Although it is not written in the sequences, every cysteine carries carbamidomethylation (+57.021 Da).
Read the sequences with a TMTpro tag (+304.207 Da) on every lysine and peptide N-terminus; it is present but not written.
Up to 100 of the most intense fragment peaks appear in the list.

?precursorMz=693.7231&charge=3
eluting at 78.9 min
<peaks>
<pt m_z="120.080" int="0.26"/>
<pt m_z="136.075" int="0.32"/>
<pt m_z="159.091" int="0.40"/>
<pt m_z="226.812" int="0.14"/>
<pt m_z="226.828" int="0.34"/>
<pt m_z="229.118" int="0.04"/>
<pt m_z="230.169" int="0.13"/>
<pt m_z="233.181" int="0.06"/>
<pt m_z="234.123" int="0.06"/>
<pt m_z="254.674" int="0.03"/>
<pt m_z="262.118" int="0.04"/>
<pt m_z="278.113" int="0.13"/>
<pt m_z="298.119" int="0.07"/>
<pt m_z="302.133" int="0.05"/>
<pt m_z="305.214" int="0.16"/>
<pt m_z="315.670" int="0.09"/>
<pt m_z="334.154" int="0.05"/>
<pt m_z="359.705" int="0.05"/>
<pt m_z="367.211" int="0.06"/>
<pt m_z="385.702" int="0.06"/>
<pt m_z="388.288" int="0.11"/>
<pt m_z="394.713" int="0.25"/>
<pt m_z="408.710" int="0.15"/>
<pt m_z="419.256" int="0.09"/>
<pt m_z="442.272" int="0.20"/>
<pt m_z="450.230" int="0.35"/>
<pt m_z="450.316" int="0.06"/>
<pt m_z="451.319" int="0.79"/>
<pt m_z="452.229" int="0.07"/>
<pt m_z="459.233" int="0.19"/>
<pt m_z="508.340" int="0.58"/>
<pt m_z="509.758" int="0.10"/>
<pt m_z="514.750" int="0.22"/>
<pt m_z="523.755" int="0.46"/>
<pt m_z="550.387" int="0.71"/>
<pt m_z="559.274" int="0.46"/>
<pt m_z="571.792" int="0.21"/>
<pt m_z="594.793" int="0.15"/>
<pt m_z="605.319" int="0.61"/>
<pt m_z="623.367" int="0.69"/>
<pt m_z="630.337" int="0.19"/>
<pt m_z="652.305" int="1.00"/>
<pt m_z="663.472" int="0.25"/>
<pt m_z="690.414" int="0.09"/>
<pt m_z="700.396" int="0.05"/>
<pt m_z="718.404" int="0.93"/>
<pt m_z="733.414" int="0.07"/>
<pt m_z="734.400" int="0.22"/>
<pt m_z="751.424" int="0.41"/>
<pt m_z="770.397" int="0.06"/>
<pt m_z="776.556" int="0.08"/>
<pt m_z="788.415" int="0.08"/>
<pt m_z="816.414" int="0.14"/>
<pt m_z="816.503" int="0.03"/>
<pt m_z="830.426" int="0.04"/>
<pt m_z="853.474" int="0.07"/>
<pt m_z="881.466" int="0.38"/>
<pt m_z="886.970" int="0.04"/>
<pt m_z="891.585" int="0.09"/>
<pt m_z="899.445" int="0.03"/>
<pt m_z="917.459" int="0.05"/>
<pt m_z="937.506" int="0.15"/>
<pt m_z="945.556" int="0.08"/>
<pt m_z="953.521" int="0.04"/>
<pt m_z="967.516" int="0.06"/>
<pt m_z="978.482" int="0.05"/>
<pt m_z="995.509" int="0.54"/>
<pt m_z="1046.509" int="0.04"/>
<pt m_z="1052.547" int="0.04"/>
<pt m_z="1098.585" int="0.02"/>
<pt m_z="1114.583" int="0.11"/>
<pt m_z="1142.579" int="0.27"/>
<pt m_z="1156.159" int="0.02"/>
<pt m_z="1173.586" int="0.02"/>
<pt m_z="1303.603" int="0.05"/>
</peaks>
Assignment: HMGWTEAADLIVK
Confidence in the match: 0.99
Not ruled out: none found
PTMs: only the fixed ones
Chemical formula: C82[13C]14H153N19[15N]4O25S
Measured neutral mass: 2078.147 Da
Residues the ladder does not order: M2-G3
Matched peaks: 652.31 b9^2, 451.32 y1, 550.39 y2, 623.37 y9-H2O^2, 559.27 b7^2, 523.76 b6^2, 159.09 immonium W, 450.23 b5-H2O^2, 663.47 y3, 514.75 b6-H2O^2, 442.27 b1, 459.23 b5^2, 630.34 b3, 305.21 tag ion, 408.71 b4^2, 594.79 b8^2, 816.41 b4, 891.59 y5, 315.67 b3^2, 776.56 y4, 788.42 a4, 302.13 int(TEA), 1303.60 b9, 917.46 b5, 1046.51 b6, 229.12 int(DL), 899.45 b5-H2O
Likely interfering peptide: NGELYNFWQDGK, charge 3, m/z 693.70; its peaks: 508.34 y2, 605.32 b3, 718.40 b4, 751.42 y4, 881.47 b5, 937.51 y5, 995.51 b6, 1142.58 b7

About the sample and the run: The protease used was trypsin. Instrument | Orbitrap Fusion Lumos.